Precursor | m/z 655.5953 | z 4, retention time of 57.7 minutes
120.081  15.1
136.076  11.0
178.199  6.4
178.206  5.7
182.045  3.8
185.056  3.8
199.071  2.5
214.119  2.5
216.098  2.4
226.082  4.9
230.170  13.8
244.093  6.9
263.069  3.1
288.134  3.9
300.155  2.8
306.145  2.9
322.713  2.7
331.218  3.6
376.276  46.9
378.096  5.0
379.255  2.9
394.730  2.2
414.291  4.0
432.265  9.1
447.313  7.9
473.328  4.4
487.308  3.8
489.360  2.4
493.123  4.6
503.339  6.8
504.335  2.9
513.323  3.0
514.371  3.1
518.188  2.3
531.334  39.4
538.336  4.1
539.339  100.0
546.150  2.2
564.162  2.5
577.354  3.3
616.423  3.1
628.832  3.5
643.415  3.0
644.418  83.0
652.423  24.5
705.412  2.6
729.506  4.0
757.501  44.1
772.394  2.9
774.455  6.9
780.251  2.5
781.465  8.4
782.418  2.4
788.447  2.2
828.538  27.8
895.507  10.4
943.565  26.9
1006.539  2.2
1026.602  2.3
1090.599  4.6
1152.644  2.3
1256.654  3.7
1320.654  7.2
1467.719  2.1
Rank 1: (tmt)-TTVLLADM(ox)N(deam)DFGTVNEIYK(tmt) (probable, 95%)
PTMs: a TMT 6/10/11-plex tag on the N-terminus, oxidation on M8, deamidation on N9 and a TMT 6/10/11-plex tag on K19
Chemical formula: C111[13C]8H189N23[15N]2O38S
Monoisotopic mass: 2618.3555 Da
Matched intensity: 84%
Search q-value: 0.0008
From protein: 2-iminobutanoate/2-iminopropanoate deaminase (Rida, P52760)
Taxon: Mus musculus
Precursor neutral mass: 2618.352 Da
Stretches of unproven order: N9-D10, G12-V14
Annotated peaks: 120.081 [immonium F] | 136.076 [immonium Y] | 214.119 [internal VN] | 216.098 [internal NE-28] | 226.082 [internal NE-18] | 230.170 [cleaved tag] | 244.093 [internal NE] | 263.069 [internal DM(ox)] | 288.134 [internal FGT-18] | 300.155 [internal LAD] | 306.145 [internal FGT] | 331.218 [b1] | 376.276 [y1] | 378.096 [internal DM(ox)N(deam)] | 432.265 [b2] | 493.123 [internal DM(ox)N(deam)D] | 503.339 [a3] | 513.323 [b3-18] | 531.334 [b3] | 539.339 [y2] | 616.423 [a4] | 644.418 [b4] | 652.423 [y3] | 729.506 [a5] | 757.501 [b5] | 781.465 [y4] | 828.538 [b6] | 895.507 [y5] | 943.565 [b7] | 1026.602 [b8-64] | 1090.599 [b8] | 1152.644 [y8] | 1256.654 [b10-64] | 1320.654 [b10] | 1467.719 [b11]

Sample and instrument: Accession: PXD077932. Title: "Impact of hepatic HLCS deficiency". The sample under study is from Mus musculus. Experimental condition: run type: fraction series; material: liver; genotype: Hlcs floxed; time: 24 h fasted; tmt mix: eGFP-injected control and iCre-injected Hlcs liver knockout; fraction: 2. The digesting enzyme was trypsin. Data were collected with HCD fragmentation on Orbitrap Fusion Lumos.